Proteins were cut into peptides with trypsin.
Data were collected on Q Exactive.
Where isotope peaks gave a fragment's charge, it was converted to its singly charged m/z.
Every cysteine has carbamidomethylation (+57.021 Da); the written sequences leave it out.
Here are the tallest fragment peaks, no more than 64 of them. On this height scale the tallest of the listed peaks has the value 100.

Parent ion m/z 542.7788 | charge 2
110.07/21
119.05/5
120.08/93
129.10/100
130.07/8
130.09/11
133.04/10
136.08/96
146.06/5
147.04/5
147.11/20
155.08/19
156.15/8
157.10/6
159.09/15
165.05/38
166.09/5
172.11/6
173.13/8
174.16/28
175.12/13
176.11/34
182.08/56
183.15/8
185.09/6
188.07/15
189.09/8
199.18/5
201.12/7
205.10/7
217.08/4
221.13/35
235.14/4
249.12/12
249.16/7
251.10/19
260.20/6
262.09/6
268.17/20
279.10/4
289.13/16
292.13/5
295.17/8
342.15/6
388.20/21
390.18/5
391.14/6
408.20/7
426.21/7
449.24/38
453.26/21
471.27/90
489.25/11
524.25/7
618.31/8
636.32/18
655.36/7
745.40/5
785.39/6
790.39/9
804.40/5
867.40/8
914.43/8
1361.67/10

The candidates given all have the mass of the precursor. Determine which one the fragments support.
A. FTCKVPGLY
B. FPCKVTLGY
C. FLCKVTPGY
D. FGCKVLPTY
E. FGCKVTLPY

The answer is A, FTCKVPGLY.

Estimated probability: 98%
Matched peaks:
120.08  imm. F
133.04  imm. C(cam)
136.08  imm. Y
182.08  y1
221.13  a2
249.12  b2
268.17  internal PGL
295.17  y2
388.20  internal CKV
391.14  b3-H2O
449.24  y4
489.25  internal TCKV
618.31  b5-H2O
636.32  b5
790.39  b7